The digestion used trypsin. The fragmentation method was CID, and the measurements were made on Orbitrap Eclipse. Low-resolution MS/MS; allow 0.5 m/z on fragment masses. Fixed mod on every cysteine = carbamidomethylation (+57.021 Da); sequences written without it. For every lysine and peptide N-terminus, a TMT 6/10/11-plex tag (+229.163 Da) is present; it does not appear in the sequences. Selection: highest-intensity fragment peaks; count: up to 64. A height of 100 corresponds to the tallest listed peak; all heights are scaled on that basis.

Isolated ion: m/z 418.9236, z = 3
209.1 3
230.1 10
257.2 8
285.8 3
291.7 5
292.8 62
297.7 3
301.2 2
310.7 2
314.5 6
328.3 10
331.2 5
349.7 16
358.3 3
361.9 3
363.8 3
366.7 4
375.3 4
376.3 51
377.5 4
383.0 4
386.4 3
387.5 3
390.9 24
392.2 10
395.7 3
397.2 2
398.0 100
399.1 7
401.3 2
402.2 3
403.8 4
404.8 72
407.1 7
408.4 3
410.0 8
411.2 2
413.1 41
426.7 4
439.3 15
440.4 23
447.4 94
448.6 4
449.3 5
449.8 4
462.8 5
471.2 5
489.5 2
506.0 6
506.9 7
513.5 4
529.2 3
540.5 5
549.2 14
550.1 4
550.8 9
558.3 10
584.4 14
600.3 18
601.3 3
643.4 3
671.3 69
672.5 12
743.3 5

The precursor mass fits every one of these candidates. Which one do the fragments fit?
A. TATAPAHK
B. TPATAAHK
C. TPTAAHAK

C fits best. Matched b and y ion counts: 10 for A, 11 for B and 13 for C.

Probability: 99%
Peak annotations:
292.8	y3 2+
328.3	y4 2+
331.2	b1
376.3	y1
377.5	y1 isotope
404.8	b6 2+
413.1	parent-H2O 3+
440.4	b7 2+
447.4	y2
529.2	b3
584.4	y3
600.3	b4
601.3	b4 isotope
671.3	b5
672.5	b5 isotope